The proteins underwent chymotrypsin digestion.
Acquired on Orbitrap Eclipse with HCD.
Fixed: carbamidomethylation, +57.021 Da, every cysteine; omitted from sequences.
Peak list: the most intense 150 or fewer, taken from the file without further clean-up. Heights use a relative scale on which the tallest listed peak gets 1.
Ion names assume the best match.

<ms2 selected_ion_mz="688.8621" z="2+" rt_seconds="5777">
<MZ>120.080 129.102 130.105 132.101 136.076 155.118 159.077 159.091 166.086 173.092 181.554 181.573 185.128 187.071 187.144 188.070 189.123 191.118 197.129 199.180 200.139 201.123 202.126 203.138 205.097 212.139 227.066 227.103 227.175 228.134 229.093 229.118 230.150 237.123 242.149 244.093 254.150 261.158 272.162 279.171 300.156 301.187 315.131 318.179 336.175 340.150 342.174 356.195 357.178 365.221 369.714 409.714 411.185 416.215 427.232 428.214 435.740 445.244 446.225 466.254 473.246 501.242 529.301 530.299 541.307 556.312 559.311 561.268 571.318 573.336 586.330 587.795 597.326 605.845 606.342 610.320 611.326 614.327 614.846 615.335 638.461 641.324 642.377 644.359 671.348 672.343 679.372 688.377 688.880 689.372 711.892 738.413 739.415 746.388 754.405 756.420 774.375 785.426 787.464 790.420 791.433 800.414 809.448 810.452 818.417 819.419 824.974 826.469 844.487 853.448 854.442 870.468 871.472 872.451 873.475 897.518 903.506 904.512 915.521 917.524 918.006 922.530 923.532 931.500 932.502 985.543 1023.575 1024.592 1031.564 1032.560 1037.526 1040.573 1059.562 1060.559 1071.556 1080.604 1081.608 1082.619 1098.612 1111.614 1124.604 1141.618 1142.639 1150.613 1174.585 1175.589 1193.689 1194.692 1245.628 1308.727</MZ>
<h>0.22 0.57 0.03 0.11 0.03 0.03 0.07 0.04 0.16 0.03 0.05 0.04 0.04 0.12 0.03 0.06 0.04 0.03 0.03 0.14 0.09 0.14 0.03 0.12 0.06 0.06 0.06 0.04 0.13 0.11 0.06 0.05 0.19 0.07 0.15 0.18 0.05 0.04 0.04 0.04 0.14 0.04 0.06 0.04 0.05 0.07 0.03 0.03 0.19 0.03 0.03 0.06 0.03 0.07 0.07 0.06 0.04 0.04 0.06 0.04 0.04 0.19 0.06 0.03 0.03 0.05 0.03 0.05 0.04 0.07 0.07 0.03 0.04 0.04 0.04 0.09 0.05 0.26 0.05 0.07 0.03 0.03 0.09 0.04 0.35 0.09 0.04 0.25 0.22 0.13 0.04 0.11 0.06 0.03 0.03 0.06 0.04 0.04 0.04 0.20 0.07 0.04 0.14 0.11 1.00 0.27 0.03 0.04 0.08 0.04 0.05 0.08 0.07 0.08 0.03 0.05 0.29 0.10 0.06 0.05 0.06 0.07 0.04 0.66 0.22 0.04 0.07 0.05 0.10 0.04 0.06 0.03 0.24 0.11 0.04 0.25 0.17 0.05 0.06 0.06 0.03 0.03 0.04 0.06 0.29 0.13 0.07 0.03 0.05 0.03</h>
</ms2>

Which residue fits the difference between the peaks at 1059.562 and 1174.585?
The residue matching the gap of 115.023 is aspartate (D), residue mass 115.027.

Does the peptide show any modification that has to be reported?
No modifications to list.

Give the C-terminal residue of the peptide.
Leucine or isoleucine (L/I)

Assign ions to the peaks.
120.080 imm(F), 132.101 y1, 185.128 y2-H2O, 203.138 y2, 300.156 y3-H2O, 315.131 internal QDA, 336.175 b6++, 357.178 internal LQD, 409.714 b7++, 428.214 y4-H2O, 446.225 y4, 466.254 b8++, 473.246 a4, 501.242 b4, 559.311 y5, 586.330 a5, 587.795 b10++, 614.327 b5, 615.335 b5 isotope, 671.348 b6, 790.420 a7, 800.414 b7-H2O, 818.417 b7, 819.419 b7 isotope, 903.506 a8, 904.512 a8 isotope, 931.500 b8, 932.502 b8 isotope, 1031.564 a9, 1032.560 a9 isotope, 1059.562 b9, 1060.559 b9 isotope, 1174.585 b10, 1175.589 b10 isotope, 1245.628 b11

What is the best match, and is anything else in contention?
{"RNTEIGFLQDAL": 0.99}

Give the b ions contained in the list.
b4, b5, b6, b7, b8, b9, b10 and b11.

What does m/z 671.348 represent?
The ion b6 gives the peak at m/z 671.348; it corresponds to the first 6 residues (RNTEIG), charge 1+.